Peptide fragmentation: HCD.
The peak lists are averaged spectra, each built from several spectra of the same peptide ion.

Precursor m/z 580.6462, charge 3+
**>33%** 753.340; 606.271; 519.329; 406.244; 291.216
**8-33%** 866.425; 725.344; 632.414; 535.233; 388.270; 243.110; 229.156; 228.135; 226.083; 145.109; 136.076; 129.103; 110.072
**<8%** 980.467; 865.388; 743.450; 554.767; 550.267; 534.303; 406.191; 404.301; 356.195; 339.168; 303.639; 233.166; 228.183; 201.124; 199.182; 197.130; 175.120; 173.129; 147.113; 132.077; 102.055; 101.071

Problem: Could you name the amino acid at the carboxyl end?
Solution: K, that is, lysine.

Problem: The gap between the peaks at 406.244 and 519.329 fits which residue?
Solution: They sit 113.085 apart, and that matches leucine or isoleucine (L/I) (residue mass 113.084).

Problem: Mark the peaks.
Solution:
  291.216 y1
  406.244 y2
  519.329 y3
  632.414 y4
  406.191 b2
  535.233 b3
  606.271 b4
  753.340 b5
  866.425 b6
  980.467 b7
  743.450 y5-17
  725.344 a5
  228.135 int. IN
  243.110 int. NQ
  356.195 int. INQ
  101.071 imm(Q)
  102.055 imm(E)
  145.109 tag ion

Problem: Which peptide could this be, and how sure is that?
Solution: (itraq4)-TC(cam)EAFINQIIDK(itraq4)
Match probability: 99%